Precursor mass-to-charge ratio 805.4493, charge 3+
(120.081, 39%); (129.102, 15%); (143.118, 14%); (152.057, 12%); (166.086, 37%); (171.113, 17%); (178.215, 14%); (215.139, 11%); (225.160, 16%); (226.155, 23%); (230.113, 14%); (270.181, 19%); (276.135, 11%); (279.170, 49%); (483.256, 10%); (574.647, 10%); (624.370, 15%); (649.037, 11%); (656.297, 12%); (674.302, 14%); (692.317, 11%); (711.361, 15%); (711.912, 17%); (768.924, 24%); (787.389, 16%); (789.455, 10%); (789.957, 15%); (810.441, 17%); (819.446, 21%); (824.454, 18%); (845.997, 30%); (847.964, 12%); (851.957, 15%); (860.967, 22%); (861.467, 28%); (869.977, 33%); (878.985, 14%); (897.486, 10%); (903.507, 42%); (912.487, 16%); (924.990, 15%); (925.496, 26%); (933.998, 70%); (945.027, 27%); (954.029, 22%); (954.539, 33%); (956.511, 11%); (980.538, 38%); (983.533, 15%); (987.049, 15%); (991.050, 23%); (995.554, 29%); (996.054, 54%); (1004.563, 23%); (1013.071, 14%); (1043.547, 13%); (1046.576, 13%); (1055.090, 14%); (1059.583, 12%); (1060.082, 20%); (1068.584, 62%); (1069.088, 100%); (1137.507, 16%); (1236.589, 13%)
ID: GLVPKEGALDLSGLRAIDTTQLF
How sure: almost certain
Close rivals: -
Molecular formula: C108H180N28O34; Calculated mass: 2413.3217 Da; Precursor error: +1.8 ppm; Intensity explained: 53%; Bond coverage: 11 of 22; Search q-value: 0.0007; From protein: Phosphoenolpyruvate carboxykinase [GTP], mitochondrial (PCK2, Q16822); Precursor neutral mass: 2413.326 Da; Stretches of unproven order: G1-L2, P4-E6, G7-D10, L11-A16
Explained peaks:
166.09,y1+
279.17,y2+
171.11,b2+
270.18,b3+
624.37,b6+
980.54,b10+
789.46,b16++
846.00,b17++
903.51,b18++
954.03,b19++
1004.56,b20++
1068.58,b21++
945.03,b19-H2O++
995.55,b20-H2O++
1059.58,b21-H2O++
1060.08,b21-NH3++
143.12,a2+
226.16,int(PK)
230.11,int(TQ)
483.26,int(PKEGA)
120.08,imm. F
789.96,b16++ iso1
954.54,b19++ iso1
996.05,b20-H2O++ iso1
1069.09,b21++ iso1

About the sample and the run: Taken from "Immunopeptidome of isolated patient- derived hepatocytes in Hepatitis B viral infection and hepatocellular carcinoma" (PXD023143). In terms of species, the sample is from Homo sapiens. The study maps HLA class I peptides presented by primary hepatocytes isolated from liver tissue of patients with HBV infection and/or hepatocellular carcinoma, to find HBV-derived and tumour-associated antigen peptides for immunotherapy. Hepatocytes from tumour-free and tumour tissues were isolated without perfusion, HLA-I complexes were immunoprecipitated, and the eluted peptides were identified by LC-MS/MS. Recorded for this sample: extract: HLA-I bound peptides (immunoprecipitation). The peptides under study were measured in the absence of a protease digestion step. Data were collected with HCD fragmentation on Orbitrap Fusion Lumos.